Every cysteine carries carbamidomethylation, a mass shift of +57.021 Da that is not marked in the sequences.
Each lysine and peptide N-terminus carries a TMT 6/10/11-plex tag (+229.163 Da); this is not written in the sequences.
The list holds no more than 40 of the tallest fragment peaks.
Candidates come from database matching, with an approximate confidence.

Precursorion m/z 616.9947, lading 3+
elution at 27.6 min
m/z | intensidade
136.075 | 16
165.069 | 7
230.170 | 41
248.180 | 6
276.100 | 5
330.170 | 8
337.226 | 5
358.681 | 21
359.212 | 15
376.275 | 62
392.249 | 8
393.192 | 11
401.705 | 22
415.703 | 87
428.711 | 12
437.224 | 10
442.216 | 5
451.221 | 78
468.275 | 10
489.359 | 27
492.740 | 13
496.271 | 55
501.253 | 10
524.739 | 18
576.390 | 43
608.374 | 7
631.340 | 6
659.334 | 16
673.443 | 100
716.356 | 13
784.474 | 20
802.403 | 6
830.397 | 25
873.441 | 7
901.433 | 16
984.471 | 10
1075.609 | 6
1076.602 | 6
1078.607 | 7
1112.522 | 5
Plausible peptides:
  EHYGNAM[+15.9949]QPSIK | 0.99
Mods: oxidation on M7
Molecular formula: C75[13C]8H131N19[15N]2O24S
Error: +0.9 ppm
Backbone bonds with an ion: 11 of 11
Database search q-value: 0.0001
Protein: Phytanoyl-CoA hydroxylase-interacting protein-like (Phyhipl, Q8BGT8)
Location: 199-210
Species: Mus musculus
Observed mass: 1847.962 Da
Order not shown by the fragments: none
Matched peaks:
136.075	Y immonium
230.170	whole tag
276.100	internal M[+15.9949]Q
330.170	b_3^2
337.226	y_4^2
358.681	b_4^2
359.212	b_1
376.275	y_1
392.249	y_5-H2O^2
415.703	b_5^2
442.216	b_6-H2O^2
451.221	b_6^2
468.275	a_2
489.359	y_2
496.271	b_2
524.739	b_7^2
576.390	y_3
631.340	a_3
659.334	b_3
673.443	y_4
716.356	b_4
784.474	y_5-NH3
802.403	a_5
830.397	b_5
873.441	a_6
901.433	b_6
984.471	b_7-CH4SO

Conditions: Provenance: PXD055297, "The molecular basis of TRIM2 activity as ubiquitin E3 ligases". The study covers Homo sapiens and Mus musculus. Sample conditions: method: TMT isobaric labelling, high pH reversed-phase fractionation, nanoLC-MS/MS DDA; fraction: fraction 11. Cleaved with trypsin. Note that fragmentation was by HCD.